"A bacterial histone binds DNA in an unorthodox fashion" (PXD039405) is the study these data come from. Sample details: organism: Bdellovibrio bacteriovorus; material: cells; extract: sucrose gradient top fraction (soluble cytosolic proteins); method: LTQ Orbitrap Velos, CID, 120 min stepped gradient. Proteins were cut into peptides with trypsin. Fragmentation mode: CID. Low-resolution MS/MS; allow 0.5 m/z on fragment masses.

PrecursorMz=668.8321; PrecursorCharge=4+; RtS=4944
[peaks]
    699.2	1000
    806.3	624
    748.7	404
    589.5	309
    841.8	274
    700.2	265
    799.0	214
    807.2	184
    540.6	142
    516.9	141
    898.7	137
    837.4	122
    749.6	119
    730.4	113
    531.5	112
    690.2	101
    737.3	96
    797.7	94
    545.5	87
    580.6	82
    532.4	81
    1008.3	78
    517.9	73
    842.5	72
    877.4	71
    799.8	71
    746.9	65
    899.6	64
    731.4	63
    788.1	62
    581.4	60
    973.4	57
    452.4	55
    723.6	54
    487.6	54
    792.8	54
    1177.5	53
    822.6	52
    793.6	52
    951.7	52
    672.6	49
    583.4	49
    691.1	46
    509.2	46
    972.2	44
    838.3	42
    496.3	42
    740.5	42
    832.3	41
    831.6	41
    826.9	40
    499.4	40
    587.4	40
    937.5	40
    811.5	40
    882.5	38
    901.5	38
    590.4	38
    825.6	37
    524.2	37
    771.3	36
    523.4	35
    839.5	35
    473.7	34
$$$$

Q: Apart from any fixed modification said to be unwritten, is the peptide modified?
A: No reportable modification.

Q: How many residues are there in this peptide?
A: The peptide has 25 residues.

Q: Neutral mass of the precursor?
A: Using (m/z − 1.00728) × 4, the mass is 2671.299 Da.

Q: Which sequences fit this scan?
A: YDSAHGVFNADVSTEGHNLIVNGKK (99%)

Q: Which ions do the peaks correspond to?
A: y10++ at 540.6; y5+ at 545.5; b11++ at 589.5; y13-H2O++ at 690.2; y13++ at 699.2; b7+ at 730.4; b7+ isotope at 731.4; y14++ at 748.7; y23+++ at 799.0; y15++ at 806.3; y16++ at 841.8; b8+ at 877.4; y17++ at 898.7; y18++ at 972.2; b11+ at 1177.5

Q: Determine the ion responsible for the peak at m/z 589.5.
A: Assignment for m/z 589.5: b11++, i.e. the first 11 residues (YDSAHGVFNAD), charge 2+.